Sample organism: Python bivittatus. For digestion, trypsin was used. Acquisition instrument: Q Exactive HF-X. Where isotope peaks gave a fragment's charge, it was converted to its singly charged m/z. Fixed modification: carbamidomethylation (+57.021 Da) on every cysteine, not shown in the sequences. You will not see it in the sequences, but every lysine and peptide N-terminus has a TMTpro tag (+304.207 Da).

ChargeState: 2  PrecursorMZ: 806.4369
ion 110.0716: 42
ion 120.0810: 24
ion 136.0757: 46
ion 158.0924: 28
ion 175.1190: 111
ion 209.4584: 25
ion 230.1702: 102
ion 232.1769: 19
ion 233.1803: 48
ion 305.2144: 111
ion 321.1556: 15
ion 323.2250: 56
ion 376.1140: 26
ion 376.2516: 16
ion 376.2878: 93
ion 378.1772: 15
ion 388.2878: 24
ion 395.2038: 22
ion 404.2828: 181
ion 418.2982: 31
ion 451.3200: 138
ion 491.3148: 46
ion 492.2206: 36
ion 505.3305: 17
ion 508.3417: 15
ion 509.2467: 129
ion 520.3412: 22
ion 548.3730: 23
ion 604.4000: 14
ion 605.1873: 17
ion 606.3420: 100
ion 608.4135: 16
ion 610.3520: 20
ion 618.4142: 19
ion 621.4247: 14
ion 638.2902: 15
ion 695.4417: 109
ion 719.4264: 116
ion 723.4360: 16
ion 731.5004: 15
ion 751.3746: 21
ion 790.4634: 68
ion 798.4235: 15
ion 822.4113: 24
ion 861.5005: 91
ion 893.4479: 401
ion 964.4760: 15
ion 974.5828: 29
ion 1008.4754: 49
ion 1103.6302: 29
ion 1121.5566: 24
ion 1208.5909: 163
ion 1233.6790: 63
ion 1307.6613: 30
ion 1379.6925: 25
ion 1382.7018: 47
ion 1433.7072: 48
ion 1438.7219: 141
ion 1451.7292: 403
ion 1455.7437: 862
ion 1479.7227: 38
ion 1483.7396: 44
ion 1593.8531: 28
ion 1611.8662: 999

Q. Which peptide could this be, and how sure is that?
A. VSLDAALENGYR
Conf.: high

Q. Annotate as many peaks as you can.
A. 136.0757 immonium Y; 158.0924 y1-NH3; 175.1190 y1; 305.2144 cleaved tag; 321.1556 y2-NH3; 376.2878 a1; 378.1772 y3-NH3; 395.2038 y3; 404.2828 b1; 491.3148 b2; 492.2206 y4-NH3; 509.2467 y4; 604.4000 b3; 638.2902 y5; 719.4264 b4; 751.3746 y6; 790.4634 b5; 822.4113 y7; 861.5005 b6; 893.4479 y8; 974.5828 b7; 1008.4754 y9; 1103.6302 b8; 1121.5566 y10; 1208.5909 y11; 1611.8662 precursor

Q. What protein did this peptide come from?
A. Uncharacterized protein LOC103065012 (LOC103065012, A0A9F2WHA0), residues 19 to 30.